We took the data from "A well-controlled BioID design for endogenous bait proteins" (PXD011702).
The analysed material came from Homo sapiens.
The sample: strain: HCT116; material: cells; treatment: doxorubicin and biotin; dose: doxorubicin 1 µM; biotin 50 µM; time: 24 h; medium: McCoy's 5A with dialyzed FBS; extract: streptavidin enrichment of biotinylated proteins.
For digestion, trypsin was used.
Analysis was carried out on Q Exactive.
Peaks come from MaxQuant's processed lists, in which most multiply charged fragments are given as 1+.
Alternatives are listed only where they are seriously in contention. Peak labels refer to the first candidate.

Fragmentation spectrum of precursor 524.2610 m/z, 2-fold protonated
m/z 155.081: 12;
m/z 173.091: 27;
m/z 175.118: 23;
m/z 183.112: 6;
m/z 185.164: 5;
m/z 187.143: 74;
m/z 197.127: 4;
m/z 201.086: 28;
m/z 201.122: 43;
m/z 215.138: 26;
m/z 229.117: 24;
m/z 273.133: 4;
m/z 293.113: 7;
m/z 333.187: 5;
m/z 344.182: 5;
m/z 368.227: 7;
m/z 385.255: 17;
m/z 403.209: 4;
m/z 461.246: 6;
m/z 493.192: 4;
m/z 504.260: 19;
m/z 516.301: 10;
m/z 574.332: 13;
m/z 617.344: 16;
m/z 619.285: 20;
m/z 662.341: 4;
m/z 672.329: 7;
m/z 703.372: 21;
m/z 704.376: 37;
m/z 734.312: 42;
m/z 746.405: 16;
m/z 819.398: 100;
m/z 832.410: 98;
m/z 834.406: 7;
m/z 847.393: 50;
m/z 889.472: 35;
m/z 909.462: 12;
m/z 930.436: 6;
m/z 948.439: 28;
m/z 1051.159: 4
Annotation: 819.398: y7+, 201.122: a2+, 704.376: y6+, 948.439: y8+, 229.117: b2+, 175.118: y1+, 385.255: y3+, 617.344: y5+, 516.301: y4+, 368.227: y3-NH3+, 930.436: y8-H2O+, 344.182: y6-NH3++
ID: VEDSTMPIR [99%]
Modified residues: none | Chemical formula: C43H74N12O16S | Theoretical neutral mass: 1046.5066 Da | Mass error: +0.8 ppm | Bond coverage: 7 of 8 | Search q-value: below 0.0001 | Source protein: Heterochromatin protein 1-binding protein 3 (HP1BP3, Q5SSJ5) | Residues: 34-42 | Order taken from the database: P7-I8